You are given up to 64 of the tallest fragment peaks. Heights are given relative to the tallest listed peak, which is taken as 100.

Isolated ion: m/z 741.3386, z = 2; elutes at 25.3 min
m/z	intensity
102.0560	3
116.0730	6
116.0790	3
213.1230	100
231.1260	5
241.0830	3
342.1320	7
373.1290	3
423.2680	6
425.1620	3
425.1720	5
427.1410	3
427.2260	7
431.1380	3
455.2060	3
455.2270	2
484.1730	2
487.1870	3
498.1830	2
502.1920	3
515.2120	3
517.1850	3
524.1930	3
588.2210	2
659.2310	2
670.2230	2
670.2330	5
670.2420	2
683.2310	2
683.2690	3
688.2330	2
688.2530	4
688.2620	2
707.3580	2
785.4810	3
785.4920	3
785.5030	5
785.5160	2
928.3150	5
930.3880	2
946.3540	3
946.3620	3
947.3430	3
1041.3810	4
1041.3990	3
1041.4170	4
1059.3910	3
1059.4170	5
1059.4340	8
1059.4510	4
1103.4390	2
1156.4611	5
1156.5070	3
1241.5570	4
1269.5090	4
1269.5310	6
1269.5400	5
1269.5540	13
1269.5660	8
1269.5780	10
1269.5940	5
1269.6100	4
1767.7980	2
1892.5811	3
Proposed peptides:
- EEGEAGDEELPLPP | 90%
Modifications: none; Error: +3.9 ppm; Share of listed intensity explained: 47%; Bond coverage: 4 of 13
Peak annotations: 213.12 -> y2; 1269.55 -> b12; 423.27 -> y4; 1156.46 -> b11; 670.23 -> b7-H2O; 1059.42 -> b10; 928.32 -> b9-H2O; 1241.56 -> a12; 241.08 -> b2-H2O; 102.06 -> a1; 427.14 -> b4-H2O; 1041.40 -> b10-H2O; 431.14 -> int GDEE; 688.23 -> b7; 498.18 -> b5-H2O

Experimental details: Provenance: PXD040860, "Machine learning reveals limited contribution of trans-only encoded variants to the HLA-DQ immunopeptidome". The sample is from Homo sapiens. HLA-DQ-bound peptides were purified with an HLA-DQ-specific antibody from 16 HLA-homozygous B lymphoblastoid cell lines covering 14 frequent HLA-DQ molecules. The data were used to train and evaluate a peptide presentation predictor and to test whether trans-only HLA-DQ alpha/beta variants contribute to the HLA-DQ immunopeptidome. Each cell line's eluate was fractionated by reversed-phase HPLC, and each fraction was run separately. Sample conditions: run type: fraction series; strain: IHW09023; material: HLA-homozygous B lymphoblastoid cells; medium: RPMI with 15% fetal bovine serum and sodium pyruvate; extract: HLA-DQ-bound peptides (SPVL3 antibody affinity eluate); fraction: RP-HPLC fraction 21. Measurement was carried out with no protease digestion. MS/MS acquired on TripleTOF 5600.